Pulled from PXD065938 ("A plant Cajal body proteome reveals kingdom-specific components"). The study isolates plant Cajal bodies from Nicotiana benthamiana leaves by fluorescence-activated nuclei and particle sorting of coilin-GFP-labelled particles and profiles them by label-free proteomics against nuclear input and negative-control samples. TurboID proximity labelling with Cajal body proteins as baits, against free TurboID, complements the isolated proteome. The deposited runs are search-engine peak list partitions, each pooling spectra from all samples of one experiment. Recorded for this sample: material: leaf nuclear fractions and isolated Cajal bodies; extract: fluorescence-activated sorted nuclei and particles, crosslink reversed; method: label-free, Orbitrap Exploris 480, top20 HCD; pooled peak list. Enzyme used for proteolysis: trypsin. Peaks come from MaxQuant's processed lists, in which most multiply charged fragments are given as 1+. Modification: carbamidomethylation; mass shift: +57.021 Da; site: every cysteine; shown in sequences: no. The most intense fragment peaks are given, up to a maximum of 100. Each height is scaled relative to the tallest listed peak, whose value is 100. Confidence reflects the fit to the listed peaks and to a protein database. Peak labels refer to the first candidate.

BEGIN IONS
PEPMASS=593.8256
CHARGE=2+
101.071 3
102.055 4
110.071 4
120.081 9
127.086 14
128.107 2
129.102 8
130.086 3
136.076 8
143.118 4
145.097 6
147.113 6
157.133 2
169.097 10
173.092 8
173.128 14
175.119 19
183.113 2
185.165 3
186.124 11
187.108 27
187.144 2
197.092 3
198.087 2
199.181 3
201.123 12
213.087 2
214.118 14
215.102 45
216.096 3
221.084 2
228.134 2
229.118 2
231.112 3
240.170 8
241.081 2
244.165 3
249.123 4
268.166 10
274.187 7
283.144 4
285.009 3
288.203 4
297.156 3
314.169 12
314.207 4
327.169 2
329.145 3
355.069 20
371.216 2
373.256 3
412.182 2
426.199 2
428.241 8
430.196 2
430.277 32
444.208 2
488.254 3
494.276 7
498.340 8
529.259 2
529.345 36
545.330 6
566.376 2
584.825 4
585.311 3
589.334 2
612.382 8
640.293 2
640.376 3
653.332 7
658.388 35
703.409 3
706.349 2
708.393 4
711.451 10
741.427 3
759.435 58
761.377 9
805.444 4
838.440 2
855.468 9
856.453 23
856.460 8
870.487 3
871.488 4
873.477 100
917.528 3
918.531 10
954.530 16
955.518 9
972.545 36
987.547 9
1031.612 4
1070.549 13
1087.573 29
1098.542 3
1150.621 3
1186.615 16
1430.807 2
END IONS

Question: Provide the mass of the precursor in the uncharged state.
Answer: With 1.00728 as the proton mass, (m/z − 1.00728) × 2 = 1185.637 Da.

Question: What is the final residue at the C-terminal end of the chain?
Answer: Arginine [R].

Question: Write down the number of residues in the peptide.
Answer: It has 11 residues.

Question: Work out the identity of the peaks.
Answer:
- y1 +R, 175.119
- y2 +V, 274.187
- y3 +V, 373.256
- y4 +G, 430.277
- y5 +V, 529.345
- y6 +E, 658.388
- y7 +T, 759.435
- y8 +N, 873.477
- y9 +V, 972.545
- y10 +D, 1087.573
- b2 +VD, 215.102
- b3 +V, 314.169
- b5 +NT, 529.259
- y6-H2O, 640.376
- y7-H2O, 741.427
- y7-H2O++, 371.216
- y8-H2O, 855.468
- y8-NH3, 856.453
- y8-H2O++, 428.241
- y9-H2O, 954.530
- y9-NH3, 955.518
- y10-NH3, 1070.549
- b2-H2O, 197.092
- b6-H2O, 640.293
- a2, 187.108
- parent-H2O++, 584.825
- parent-NH3++, 585.311
- internal VN-CO, 186.124
- internal NT-H2O, 198.087
- internal EV-CO, 201.123
- internal VN, 214.118
- internal NT, 216.096
- internal EV, 229.118
- internal DVN, 329.145
- internal DVNT, 430.196
- internal VNTE, 444.208
- imm(E), 102.055

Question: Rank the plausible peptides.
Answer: VDVNTEVGVVR
ID confidence: 0.99

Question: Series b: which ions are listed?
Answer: b2, b3 and b5.

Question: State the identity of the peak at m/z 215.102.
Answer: The annotation at m/z 215.102 is b2, which stands for the first 2 residues (VD), charge 1+.

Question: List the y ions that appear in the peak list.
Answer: y1, y2, y3, y4, y5, y6, y7, y8, y9 and y10.

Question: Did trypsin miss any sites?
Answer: Missed cleavages: none.